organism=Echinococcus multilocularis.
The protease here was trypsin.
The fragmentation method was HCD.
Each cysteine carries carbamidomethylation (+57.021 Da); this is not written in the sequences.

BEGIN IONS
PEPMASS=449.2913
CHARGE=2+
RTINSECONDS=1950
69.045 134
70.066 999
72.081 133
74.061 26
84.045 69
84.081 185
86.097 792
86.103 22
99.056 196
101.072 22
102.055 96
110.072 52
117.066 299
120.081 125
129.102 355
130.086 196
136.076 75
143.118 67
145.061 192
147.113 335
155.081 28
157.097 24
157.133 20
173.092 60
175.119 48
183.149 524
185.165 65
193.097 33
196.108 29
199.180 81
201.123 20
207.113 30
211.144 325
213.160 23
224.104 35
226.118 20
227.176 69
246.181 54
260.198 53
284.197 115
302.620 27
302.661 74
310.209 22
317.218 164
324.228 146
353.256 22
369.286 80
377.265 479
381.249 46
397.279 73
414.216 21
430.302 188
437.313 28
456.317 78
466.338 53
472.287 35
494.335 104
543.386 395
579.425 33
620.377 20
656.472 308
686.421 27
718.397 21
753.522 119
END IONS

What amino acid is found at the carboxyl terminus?
Lysine, written K.

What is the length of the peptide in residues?
It contains 9 residues.

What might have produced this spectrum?
GSPLLLGIK
Probability: 99%

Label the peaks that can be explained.
* 147.113 = y1
* 260.198 = y2
* 317.218 = y3
* 430.302 = y4
* 543.386 = y5
* 656.472 = y6
* 753.522 = y7
* 377.265 = y7^2+
* 145.061 = b2
* 129.102 = y1-18
* 130.086 = y1-17
* 224.104 = b3-18
* 620.377 = b7-18
* 117.066 = a2
* 183.149 = int(PL-28)
* 199.180 = int(LL-28)
* 211.144 = int(PL)
* 227.176 = int(LL)
* 284.197 = int(LLG)
* 324.228 = int(PLL)
* 397.279 = int(LLLG)
* 437.313 = int(PLLL)
* 494.335 = int(PLLLG)
* 70.066 = Imm-P
* 84.081 = Imm-K-17
* 86.097 = Imm-L/I

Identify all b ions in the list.
b2.

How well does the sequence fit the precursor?
Against the calculated m/z of 449.2920, the error is -1.6 ppm.

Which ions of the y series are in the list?
y1, y2, y3, y4, y5, y6 and y7.

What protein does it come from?
glutamine--fructose-6-phosphate transaminase (isomerizing) (EmuJ_000097800, A0A087VYF2), residues 209 to 217.